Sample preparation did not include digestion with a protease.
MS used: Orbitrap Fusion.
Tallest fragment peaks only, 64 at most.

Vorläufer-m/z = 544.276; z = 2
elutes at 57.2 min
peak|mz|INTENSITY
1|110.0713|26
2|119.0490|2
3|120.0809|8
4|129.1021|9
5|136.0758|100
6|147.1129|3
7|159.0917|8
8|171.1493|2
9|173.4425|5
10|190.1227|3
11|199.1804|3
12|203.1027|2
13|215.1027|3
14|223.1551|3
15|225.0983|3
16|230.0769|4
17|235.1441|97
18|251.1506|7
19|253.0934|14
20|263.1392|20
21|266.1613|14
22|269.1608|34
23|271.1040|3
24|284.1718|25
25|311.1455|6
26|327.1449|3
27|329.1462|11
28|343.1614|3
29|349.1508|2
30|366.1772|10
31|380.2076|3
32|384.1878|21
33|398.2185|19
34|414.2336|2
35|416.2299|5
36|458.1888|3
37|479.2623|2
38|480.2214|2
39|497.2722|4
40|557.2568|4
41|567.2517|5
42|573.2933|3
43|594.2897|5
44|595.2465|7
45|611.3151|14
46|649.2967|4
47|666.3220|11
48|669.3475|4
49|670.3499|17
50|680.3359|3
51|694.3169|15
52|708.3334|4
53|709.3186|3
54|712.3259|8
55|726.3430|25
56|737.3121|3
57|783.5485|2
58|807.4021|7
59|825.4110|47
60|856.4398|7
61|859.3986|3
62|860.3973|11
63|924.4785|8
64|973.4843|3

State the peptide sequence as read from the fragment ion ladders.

Taking the precursor at m/z 544.276 with its charge of 2+, we get a neutral mass of 1086.537 Da.

Starting from water plus a proton (19.018), the y series reads from the C-terminus:
y2 269.1608: +250.1430 = possibly H + L/I
y3 384.1878: +115.0270 = D
y4 497.2722: +113.0844 = L/I
y5 611.3151: +114.0429 = N
y6 726.3430: +115.0279 = D
y7 825.4110: +99.0680 = V
y8 924.4785: +99.0675 = V
Delta (MH+ - last y): 163.07 = Y

Partial sequence: YVVDNLD<gap 250.1430>. Leu and Ile weigh the same, so both are written L.

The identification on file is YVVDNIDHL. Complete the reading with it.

250.1430 = HL (calculated 250.143)
Whole peptide: calculated 1086.535 Da, measured 1086.537.

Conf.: very high
What each peak is:
y_2	269.1608
y_3	384.1878
y_4	497.2722
y_5	611.3151
y_6	726.3430
y_7	825.4110
y_8	924.4785
b_2	263.1392
y_2-H2O	251.1506
y_3-H2O	366.1772
y_4-H2O	479.2623
y_5-NH3	594.2897
y_6-H2O	708.3334
y_6-NH3	709.3186
y_7-H2O	807.4021
a_2	235.1441
internal VD	215.1027
internal DH-CO	225.0983
internal DN	230.0769
internal DH	253.0934
internal VDN	329.1462
internal DNI	343.1614
internal DNID	458.1888
internal NIDH	480.2214
Imm-H	110.0713
Imm-Y	136.0758